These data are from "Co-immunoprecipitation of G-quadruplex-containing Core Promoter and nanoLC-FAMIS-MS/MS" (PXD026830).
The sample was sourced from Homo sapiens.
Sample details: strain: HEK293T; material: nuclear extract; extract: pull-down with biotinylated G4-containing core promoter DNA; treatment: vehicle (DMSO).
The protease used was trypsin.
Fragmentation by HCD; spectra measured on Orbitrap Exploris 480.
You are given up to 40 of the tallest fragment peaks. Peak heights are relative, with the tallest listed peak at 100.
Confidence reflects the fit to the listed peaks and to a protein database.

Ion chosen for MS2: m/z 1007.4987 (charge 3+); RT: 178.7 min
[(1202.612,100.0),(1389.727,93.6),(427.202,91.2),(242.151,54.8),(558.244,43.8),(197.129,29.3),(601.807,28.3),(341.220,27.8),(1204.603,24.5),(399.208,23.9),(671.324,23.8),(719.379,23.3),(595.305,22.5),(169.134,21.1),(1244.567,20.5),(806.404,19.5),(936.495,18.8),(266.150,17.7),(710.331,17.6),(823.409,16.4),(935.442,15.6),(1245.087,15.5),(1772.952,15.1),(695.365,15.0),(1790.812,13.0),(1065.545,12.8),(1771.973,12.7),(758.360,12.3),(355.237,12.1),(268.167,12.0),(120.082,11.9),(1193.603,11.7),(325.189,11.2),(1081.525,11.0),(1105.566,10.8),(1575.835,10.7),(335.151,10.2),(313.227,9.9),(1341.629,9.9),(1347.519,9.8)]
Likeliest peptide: C[Pyro-carbamidomethyl]LGLMLSSEFGAPVSVPVQEILDFIC[Carbamidomethyl]R (confidence 0.70)
Measured neutral mass: 3019.474 Da
Ions assigned:
120.082 immonium F
169.134 PV-CO internal
197.129 PV internal
268.167 APV internal
325.189 PVQ internal
335.151 y(2)
399.208 a(4)
427.202 b(4)
558.244 b(5)
595.305 y(4)
671.324 b(6)
695.365 y(11) 2+
710.331 y(5)
758.360 b(7)
823.409 y(6)
936.495 y(7)
1065.545 y(8)
1193.603 y(9)
1389.727 y(11)
1575.835 y(13)